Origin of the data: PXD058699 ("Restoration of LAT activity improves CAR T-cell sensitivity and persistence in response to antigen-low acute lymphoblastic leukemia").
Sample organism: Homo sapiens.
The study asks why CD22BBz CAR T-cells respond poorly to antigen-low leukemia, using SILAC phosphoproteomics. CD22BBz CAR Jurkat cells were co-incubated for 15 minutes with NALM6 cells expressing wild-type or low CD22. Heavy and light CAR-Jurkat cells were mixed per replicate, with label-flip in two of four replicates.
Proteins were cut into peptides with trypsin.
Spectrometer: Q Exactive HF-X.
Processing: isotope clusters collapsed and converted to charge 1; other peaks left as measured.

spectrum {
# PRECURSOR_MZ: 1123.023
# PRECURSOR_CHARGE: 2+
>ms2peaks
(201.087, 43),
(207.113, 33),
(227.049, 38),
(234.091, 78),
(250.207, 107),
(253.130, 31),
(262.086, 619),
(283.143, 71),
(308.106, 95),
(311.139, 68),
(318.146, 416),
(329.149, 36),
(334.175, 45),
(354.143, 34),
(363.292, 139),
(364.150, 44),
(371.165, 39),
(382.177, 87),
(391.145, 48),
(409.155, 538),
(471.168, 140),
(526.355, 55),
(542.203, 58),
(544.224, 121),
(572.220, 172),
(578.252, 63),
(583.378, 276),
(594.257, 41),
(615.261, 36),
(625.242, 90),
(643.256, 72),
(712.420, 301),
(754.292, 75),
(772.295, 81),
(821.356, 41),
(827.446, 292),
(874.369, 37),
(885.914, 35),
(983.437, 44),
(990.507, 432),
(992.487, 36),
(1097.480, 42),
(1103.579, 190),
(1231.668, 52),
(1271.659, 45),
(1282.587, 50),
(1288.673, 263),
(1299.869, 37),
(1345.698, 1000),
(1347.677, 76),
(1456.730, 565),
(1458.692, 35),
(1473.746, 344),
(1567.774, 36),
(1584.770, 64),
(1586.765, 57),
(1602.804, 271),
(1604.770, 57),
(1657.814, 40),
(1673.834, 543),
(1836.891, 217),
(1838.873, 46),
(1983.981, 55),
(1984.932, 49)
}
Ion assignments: 250.207 y2, 363.292 y3, 526.355 y4, 583.378 y5, 712.420 y6, 827.446 y7, 990.507 y8, 1288.673 y11, 1345.698 y12, 1473.746 y13, 1602.804 y14, 1673.834 y15, 1836.891 y16, 1983.981 y17, 992.487 y17^2+, 262.086 b2, 409.155 b3, 572.220 b4, 643.256 b5, 772.295 b6, 1271.659 y11-NH3, 1456.730 y13-NH3, 1584.770 y14-H2O, 391.145 b3-H2O, 625.242 b5-H2O, 754.292 b6-H2O, 234.091 a2, 544.224 a4, 615.261 a5, 201.087 int. AE, 283.143 int. FY-CO, 308.106 int. C[+57.0215]F, 311.139 int. FY, 329.149 int. AEQ, 334.175 int. GYL, 364.150 int. YAE, 371.165 int. QGGQ, 382.177 int. FYA, 471.168 int. C[+57.0215]FY
Call: TC[+57.0215]FYAEQGGQIYDEGYLVK[+4.0251]
Match confidence: 0.99
Modifications: carbamidomethylation on C2 and a SILAC label on K19
Calculated mass: 2244.0347 Da
Matched intensity: 82%
Bond coverage: 14 of 18
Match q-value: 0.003
Species: Homo sapiens
Neutral mass: 2244.031 Da